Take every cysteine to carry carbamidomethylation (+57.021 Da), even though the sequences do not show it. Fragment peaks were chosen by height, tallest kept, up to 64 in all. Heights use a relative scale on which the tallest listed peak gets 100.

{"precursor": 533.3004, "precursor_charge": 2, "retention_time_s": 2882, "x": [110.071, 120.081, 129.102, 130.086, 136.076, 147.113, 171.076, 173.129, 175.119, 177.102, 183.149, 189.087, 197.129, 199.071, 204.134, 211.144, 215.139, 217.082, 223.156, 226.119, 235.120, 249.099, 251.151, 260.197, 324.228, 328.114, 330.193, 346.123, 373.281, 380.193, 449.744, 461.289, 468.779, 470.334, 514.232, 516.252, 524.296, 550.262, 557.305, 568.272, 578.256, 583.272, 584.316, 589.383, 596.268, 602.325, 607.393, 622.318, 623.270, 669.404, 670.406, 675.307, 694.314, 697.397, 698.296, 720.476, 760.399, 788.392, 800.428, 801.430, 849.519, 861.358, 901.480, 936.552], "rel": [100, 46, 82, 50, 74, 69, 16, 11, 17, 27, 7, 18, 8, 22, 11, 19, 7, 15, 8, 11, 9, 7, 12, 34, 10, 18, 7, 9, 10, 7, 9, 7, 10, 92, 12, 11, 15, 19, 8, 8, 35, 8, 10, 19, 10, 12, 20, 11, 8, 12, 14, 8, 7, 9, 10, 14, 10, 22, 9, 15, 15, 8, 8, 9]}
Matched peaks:
147.113	y1 +K
260.197	y2 +L
373.281	y3 +L
470.334	y4 +P
607.393	y5 +H
720.476	y6 +L
849.519	y7 +E
936.552	y8 +S
468.779	y8++
217.082	b2 +ES
346.123	b3 +E
596.268	b5 +LH
129.102	y1-H2O
130.086	y1-NH3
199.071	b2-H2O
328.114	b3-H2O
578.256	b5-H2O
675.307	b6-H2O
788.392	b7-H2O
901.480	b8-H2O
189.087	a2
568.272	a5
524.296	prec-H2O++
183.149	internal PL-CO
211.144	internal PL
223.156	internal LH-CO
235.120	internal HP
251.151	internal LH
324.228	internal PLL
380.193	internal ELH
461.289	internal LHPL
110.071	immonium H
Putative peptide: ESELHPLLK
P(correct): 99%
Elemental formula: C48H80N12O15 | Calculated monoisotopic mass: 1064.5866 Da | Precursor error: -0.3 ppm | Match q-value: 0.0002 | Measured neutral mass: 1064.586 Da | Residues the ladder does not order: none

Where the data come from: Proteins were proteolysed with trypsin. Which instrument and fragmentation? Orbitrap Exploris 480 and HCD.